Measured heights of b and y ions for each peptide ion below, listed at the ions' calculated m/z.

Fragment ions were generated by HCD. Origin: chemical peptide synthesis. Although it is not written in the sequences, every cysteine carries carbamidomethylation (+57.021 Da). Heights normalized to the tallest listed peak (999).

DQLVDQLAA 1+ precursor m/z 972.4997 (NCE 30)
244.093 999 b2+
274.176 30 y3+
357.177 989 b3+
456.245 340 b4+
571.272 100 b5+
699.331 90 b6+
812.415 120 b7+

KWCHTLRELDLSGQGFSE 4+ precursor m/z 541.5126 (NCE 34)
148.060 999 y1+
235.092 719 y2+
306.639 10 b4++
315.182 20 b2+
447.224 120 b10+++
475.212 10 b3+
484.919 30 b11+++
513.929 30 b12+++
532.937 60 b13+++
556.277 10 b8++
575.623 30 b14+++
594.630 100 b15+++
612.271 20 b4+
612.819 30 b9++
670.332 300 b10++
725.862 10 y13++
726.874 220 b11++
770.390 180 b12++
776.386 20 y14++
798.901 150 b13++
862.930 50 b14++
891.441 250 b15++

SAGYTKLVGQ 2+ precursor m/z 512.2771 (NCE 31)
147.076 310 y1+
159.076 829 b2+
204.098 609 y2+
216.098 350 b3+
303.166 90 y3+
379.161 70 b4+
404.732 60 y7++
416.250 50 y4+
433.243 20 y8++
439.243 10 b9++
468.761 20 y9++
480.209 40 b5+
544.345 180 y5+
608.304 50 b6+
645.393 829 y6+
721.388 170 b7+
808.456 170 y7+
820.456 310 b8+
865.478 999 y8+
877.478 90 b9+
936.515 40 y9+

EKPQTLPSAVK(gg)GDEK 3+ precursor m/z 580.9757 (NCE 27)
147.113 70 y1+
258.145 180 b2+
276.155 310 y2+
292.656 30 b5++
345.674 70 y5++
349.198 50 b6++
355.198 20 b3+
391.182 30 y3+
395.209 190 y6++
397.724 20 b7++
430.727 100 y7++
441.240 50 b8++
448.204 500 y4+
476.759 40 b9++
483.256 30 b4+
522.770 999 y9++
579.312 50 y10++
584.304 230 b5+
629.836 10 y11++
647.362 70 b11++
690.342 599 y5+
693.865 10 y12++
697.388 360 b6+
733.386 220 b13++
742.391 729 y13++
789.410 290 y6+
794.441 20 b7+
797.907 20 b14++
806.439 10 y14++
860.447 160 y7+
881.473 70 b8+
947.479 200 y8+
952.510 160 b9+
1044.532 619 y9+
1051.578 70 b10+
1157.616 20 y10+
1258.664 40 y11+